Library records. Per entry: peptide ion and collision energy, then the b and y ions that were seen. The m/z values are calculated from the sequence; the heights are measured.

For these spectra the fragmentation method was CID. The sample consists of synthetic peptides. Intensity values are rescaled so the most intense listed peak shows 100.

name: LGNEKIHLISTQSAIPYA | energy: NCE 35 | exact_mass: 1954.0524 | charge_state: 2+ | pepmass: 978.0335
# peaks
350.171 Th, 27 "y3"
414.198 Th, 1 "b4"
463.255 Th, 3 "y4"
542.293 Th, 2 "b5"
655.377 Th, 6 "b6"
667.875 Th, 1 "b12^2+"
711.391 Th, 2 "b13^2+"
746.910 Th, 24 "b14^2+"
749.383 Th, 2 "y7"
771.438 Th, 2 "y14^2+"
792.436 Th, 5 "b7"
803.452 Th, 90 "b15^2+"
850.430 Th, 1 "y8"
851.978 Th, 6 "b16^2+"
892.981 Th, 1 "y16^2+"
905.520 Th, 12 "b8"
933.510 Th, 27 "b17^2+"
937.463 Th, 5 "y9"
1018.604 Th, 29 "b9"
1050.547 Th, 2 "y10"
1105.636 Th, 5 "b10"
1206.684 Th, 4 "b11"
1300.690 Th, 3 "y12"
1334.743 Th, 6 "b12"
1421.775 Th, 2 "b13"
1492.812 Th, 8 "b14"
1605.896 Th, 100 "b15"

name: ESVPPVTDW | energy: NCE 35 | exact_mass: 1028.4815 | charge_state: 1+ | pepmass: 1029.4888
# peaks
510.256 Th, 9 "b5"
609.324 Th, 5 "b6"
617.293 Th, 2 "y5"
710.372 Th, 7 "b7"
714.346 Th, 100 "y6"
813.414 Th, 8 "y7"
825.399 Th, 5 "b8"

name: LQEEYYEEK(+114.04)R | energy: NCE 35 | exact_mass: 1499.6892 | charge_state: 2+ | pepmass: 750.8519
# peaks
242.150 Th, 17 "b2"
371.193 Th, 15 "b3"
417.257 Th, 27 "y2"
419.706 Th, 2 "y5^2+"
500.235 Th, 15 "b4"
501.238 Th, 6 "y6^2+"
546.299 Th, 38 "y3"
565.759 Th, 2 "y7^2+"
630.281 Th, 26 "y8^2+"
663.298 Th, 22 "b5"
663.796 Th, 5 "b9^2+"
675.342 Th, 55 "y4"
694.310 Th, 32 "y9^2+"
826.362 Th, 11 "b6"
838.405 Th, 87 "y5"
955.404 Th, 13 "b7"
1001.469 Th, 66 "y6"
1084.447 Th, 9 "b8"
1130.511 Th, 45 "y7"
1259.554 Th, 100 "y8"
1326.585 Th, 13 "b9"

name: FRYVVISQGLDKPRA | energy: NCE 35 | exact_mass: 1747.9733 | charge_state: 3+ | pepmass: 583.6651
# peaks
236.156 Th, 28 "y4^2+"
246.156 Th, 3 "y2"
283.658 Th, 3 "b4^2+"
293.669 Th, 8 "y5^2+"
304.177 Th, 4 "b2"
333.192 Th, 3 "b5^2+"
343.209 Th, 55 "y3"
350.211 Th, 8 "y6^2+"
378.722 Th, 31 "y7^2+"
389.734 Th, 5 "b6^2+"
433.250 Th, 16 "b7^2+"
442.751 Th, 14 "y8^2+"
467.240 Th, 6 "b3"
471.304 Th, 100 "y4"
486.267 Th, 49 "y9^2+"
497.279 Th, 9 "b8^2+"
525.790 Th, 29 "b9^2+"
542.809 Th, 20 "y10^2+"
566.309 Th, 77 "b4"
586.331 Th, 3 "y5"
592.343 Th, 5 "y11^2+"
639.846 Th, 5 "b11^2+"
641.878 Th, 4 "y12^2+"
665.377 Th, 82 "b5"
699.415 Th, 26 "y6"
703.893 Th, 6 "b12^2+"
723.409 Th, 23 "y13^2+"
752.420 Th, 8 "b13^2+"
756.436 Th, 85 "y7"
778.461 Th, 74 "b6"
801.460 Th, 1 "y14^2+"
830.470 Th, 5 "b14^2+"
865.493 Th, 24 "b7"
884.495 Th, 12 "y8"
971.527 Th, 20 "y9"
993.552 Th, 11 "b8"
1050.573 Th, 29 "b9"
1084.611 Th, 2 "y10"
1163.657 Th, 3 "b10"
1278.684 Th, 24 "b11"

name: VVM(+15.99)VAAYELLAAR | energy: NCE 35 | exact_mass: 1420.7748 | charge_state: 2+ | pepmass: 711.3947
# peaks
246.156 Th, 19 "y2"
317.193 Th, 73 "y3"
346.180 Th, 25 "b3"
418.237 Th, 3 "y7^2+"
430.277 Th, 51 "y4"
445.248 Th, 19 "b4"
489.274 Th, 6 "y9^2+"
516.285 Th, 38 "b5"
543.361 Th, 29 "y5"
587.322 Th, 50 "b6"
612.326 Th, 71 "y11^2+"
661.860 Th, 12 "y12^2+"
672.404 Th, 37 "y6"
750.385 Th, 27 "b7"
835.467 Th, 94 "y7"
879.428 Th, 24 "b8"
906.504 Th, 86 "y8"
977.541 Th, 74 "y9"
992.512 Th, 47 "b9"
1076.610 Th, 35 "y10"
1105.596 Th, 100 "b10"
1176.633 Th, 40 "b11"
1223.645 Th, 12 "y11"
1247.670 Th, 22 "b12"

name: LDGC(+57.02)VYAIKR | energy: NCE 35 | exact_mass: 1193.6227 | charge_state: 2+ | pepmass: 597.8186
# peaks
175.119 Th, 2 "y1"
229.118 Th, 2 "b2"
286.140 Th, 2 "b3"
303.214 Th, 10 "y2"
375.237 Th, 1 "y6^2+"
416.298 Th, 7 "y3"
446.170 Th, 4 "b4"
455.252 Th, 5 "y7^2+"
483.763 Th, 100 "y8^2+"
487.335 Th, 14 "y4"
541.277 Th, 18 "y9^2+"
545.239 Th, 3 "b5"
650.398 Th, 36 "y5"
708.302 Th, 1 "b6"
749.467 Th, 18 "y6"
779.339 Th, 3 "b7"
892.423 Th, 3 "b8"
909.497 Th, 2 "y7"
966.519 Th, 7 "y8"
1081.546 Th, 2 "y9"

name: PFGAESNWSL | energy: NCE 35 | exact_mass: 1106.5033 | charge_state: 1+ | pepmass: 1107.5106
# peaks
373.187 Th, 10 "b4"
405.213 Th, 3 "y3"
502.230 Th, 48 "b5"
519.256 Th, 2 "y4"
589.262 Th, 33 "b6"
606.288 Th, 5 "y5"
703.305 Th, 41 "b7"
735.331 Th, 5 "y6"
806.368 Th, 4 "y7"
863.389 Th, 13 "y8"
889.384 Th, 100 "b8"
976.416 Th, 42 "b9"
1010.458 Th, 7 "y9"

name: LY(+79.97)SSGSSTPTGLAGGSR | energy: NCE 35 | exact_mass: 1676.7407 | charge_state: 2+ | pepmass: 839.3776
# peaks
319.172 Th, 3 "y3"
357.121 Th, 11 "b2"
376.194 Th, 16 "y4"
444.153 Th, 7 "b3"
447.231 Th, 22 "y5"
531.185 Th, 3 "b4"
560.315 Th, 4 "y6"
588.207 Th, 2 "b5"
617.337 Th, 12 "y7"
617.805 Th, 1 "y14^2+"
661.321 Th, 1 "y15^2+"
675.239 Th, 4 "b6"
718.384 Th, 3 "y8"
762.271 Th, 4 "b7"
782.836 Th, 1 "y16^2+"
815.437 Th, 100 "y9"
863.318 Th, 10 "b8"
916.485 Th, 21 "y10"
1003.517 Th, 14 "y11"
1061.419 Th, 2 "b10"
1090.549 Th, 9 "y12"
1147.570 Th, 11 "y13"
1231.524 Th, 9 "b12"
1234.602 Th, 12 "y14"
1302.561 Th, 6 "b13"
1321.634 Th, 20 "y15"
1359.583 Th, 2 "b14"
1416.604 Th, 1 "b15"

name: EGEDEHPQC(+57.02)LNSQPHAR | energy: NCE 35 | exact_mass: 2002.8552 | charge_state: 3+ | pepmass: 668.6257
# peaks
240.638 Th, 10 "y4^2+"
246.156 Th, 6 "y2"
304.667 Th, 1 "y5^2+"
348.183 Th, 5 "y6^2+"
349.125 Th, 1 "b6^2+"
383.215 Th, 6 "y3"
405.204 Th, 4 "y7^2+"
431.141 Th, 4 "b4"
461.746 Th, 8 "y8^2+"
480.268 Th, 100 "y4"
541.696 Th, 5 "b9^2+"
560.183 Th, 6 "b5"
598.238 Th, 4 "b10^2+"
605.791 Th, 4 "y10^2+"
608.326 Th, 20 "y5"
654.317 Th, 52 "y11^2+"
655.259 Th, 13 "b11^2+"
695.358 Th, 23 "y6"
697.242 Th, 8 "b6"
698.775 Th, 7 "b12^2+"
722.847 Th, 16 "y12^2+"
762.805 Th, 9 "b13^2+"
787.368 Th, 10 "y13^2+"
794.295 Th, 2 "b7"
809.401 Th, 29 "y7"
811.331 Th, 3 "b14^2+"
844.882 Th, 12 "y14^2+"
879.860 Th, 2 "b15^2+"
909.403 Th, 4 "y15^2+"
915.379 Th, 4 "b16^2+"
922.485 Th, 6 "y8"
937.914 Th, 2 "y16^2+"
1082.516 Th, 2 "y9"
1195.468 Th, 1 "b10"
1309.511 Th, 1 "b11"